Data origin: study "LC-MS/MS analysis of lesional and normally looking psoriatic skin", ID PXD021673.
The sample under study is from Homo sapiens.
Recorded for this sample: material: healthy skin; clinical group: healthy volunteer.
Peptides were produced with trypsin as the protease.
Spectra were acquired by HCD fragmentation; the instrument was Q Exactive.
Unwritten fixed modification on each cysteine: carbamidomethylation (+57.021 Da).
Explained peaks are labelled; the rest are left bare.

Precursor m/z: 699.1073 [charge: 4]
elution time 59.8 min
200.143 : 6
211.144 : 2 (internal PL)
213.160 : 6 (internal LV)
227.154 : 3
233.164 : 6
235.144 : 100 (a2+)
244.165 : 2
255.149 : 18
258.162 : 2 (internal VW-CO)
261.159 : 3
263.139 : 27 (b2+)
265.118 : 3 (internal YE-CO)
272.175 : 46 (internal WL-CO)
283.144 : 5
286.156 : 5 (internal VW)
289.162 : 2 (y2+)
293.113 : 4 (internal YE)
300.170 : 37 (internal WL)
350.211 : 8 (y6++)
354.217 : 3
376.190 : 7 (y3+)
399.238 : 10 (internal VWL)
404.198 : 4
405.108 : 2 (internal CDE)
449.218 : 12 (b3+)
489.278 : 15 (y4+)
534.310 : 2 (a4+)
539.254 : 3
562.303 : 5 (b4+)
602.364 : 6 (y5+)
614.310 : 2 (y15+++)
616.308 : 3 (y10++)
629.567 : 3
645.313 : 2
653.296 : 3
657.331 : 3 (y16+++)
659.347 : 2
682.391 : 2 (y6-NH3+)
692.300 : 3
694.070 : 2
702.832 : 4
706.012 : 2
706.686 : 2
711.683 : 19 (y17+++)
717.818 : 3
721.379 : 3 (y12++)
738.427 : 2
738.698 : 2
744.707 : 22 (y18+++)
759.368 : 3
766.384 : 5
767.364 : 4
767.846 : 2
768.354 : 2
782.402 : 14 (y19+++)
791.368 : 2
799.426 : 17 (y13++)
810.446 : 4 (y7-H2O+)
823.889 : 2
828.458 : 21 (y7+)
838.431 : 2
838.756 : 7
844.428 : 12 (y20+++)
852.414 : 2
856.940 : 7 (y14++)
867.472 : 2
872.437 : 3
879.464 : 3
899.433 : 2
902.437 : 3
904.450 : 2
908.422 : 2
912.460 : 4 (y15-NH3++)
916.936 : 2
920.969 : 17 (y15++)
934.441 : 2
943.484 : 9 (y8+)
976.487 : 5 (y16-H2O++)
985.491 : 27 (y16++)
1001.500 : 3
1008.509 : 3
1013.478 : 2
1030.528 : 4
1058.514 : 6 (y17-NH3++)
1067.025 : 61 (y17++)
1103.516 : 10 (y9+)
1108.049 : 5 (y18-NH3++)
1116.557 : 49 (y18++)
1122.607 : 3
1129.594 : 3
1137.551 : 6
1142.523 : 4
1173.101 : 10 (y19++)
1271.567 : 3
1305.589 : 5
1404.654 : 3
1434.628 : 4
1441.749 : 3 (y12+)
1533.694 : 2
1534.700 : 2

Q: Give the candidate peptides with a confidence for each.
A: YVWLVYEQDRPLKCDEPILSNR (prob. 99%)

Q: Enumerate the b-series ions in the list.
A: b2, b3 and b4.

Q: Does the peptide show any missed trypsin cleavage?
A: The chain stayed uncut after K13, which makes 1.